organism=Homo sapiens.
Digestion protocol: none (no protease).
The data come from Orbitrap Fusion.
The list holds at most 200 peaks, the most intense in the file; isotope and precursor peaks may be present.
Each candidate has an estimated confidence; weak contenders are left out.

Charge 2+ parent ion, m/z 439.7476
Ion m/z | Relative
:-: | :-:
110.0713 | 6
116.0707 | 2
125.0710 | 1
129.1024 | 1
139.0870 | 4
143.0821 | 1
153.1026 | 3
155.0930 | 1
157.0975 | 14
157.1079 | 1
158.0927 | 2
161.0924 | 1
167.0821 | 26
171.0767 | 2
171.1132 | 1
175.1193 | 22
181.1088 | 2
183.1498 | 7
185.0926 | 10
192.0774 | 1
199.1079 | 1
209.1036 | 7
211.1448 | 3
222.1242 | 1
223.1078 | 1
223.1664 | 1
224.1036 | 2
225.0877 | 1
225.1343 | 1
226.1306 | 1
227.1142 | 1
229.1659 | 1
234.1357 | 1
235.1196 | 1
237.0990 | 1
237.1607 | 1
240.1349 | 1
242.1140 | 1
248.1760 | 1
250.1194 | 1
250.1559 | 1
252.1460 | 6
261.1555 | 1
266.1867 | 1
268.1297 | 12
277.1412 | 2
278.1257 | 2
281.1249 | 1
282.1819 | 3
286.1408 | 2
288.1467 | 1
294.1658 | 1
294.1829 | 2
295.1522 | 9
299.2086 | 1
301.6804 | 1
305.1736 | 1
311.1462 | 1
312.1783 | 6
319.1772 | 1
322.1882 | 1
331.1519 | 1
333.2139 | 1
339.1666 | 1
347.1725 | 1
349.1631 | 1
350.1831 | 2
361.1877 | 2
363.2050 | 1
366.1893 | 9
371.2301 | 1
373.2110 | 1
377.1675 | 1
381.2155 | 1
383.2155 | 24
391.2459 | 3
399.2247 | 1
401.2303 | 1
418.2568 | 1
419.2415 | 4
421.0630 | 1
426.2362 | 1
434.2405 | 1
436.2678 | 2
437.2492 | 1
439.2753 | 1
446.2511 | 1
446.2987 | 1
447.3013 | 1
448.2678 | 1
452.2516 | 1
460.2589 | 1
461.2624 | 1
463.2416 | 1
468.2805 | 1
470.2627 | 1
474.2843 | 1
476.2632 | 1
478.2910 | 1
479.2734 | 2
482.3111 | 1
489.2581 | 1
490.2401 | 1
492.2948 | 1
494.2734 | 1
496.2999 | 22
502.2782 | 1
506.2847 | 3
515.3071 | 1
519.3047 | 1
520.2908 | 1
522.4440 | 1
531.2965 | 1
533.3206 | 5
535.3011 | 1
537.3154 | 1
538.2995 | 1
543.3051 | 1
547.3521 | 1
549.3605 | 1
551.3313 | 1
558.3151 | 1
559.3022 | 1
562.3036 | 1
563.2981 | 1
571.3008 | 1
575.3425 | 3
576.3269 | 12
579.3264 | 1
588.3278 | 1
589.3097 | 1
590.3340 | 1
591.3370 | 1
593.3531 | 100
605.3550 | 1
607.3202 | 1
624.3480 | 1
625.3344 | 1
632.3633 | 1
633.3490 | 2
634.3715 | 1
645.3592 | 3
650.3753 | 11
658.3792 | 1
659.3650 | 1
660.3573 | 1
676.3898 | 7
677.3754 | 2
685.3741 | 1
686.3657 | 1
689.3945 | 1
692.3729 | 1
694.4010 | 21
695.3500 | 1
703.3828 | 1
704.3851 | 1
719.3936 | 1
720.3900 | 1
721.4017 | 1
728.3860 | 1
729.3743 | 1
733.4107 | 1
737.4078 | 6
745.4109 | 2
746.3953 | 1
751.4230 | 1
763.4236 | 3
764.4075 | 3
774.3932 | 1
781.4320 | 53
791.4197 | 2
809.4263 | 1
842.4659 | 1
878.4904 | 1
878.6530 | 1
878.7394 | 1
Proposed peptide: PSTPIAHR, probability 99%
PTMs: none; Chemical formula: C38H63N13O11; Calculated mass: 877.4770 Da; Bond coverage: 7 of 7; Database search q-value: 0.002; Protein: Nuclear distribution protein nudE homolog 1 (NDE1, Q9NXR1); Location: 213-220; Organism: Homo sapiens; Neutral mass: 877.481 Da; Order not shown by the fragments: none
What each peak is:
110.0713	immonium H
157.0975	a2
157.1079	y1-H2O
158.0927	y1-NH3
167.0821	b2-H2O
171.1132	internal TP-CO
175.1193	y1
181.1088	internal AH-CO
183.1498	internal PI-CO
185.0926	b2
199.1079	internal TP
209.1036	internal AH
211.1448	internal PI
268.1297	b3-H2O
282.1819	internal PIA
286.1408	b3
294.1658	y2-H2O
295.1522	y2-NH3
312.1783	y2
322.1882	internal IAH
366.1893	y3-NH3
383.2155	y3
399.2247	internal STPI
419.2415	internal PIAH
478.2910	y4-H2O
479.2734	y4-NH3
496.2999	y4
576.3269	y5-NH3
593.3531	y5
676.3898	y6-H2O
677.3754	y6-NH3
686.3657	b7-H2O
694.4010	y6
763.4236	y7-H2O
764.4075	y7-NH3
781.4320	y7
878.4904	parent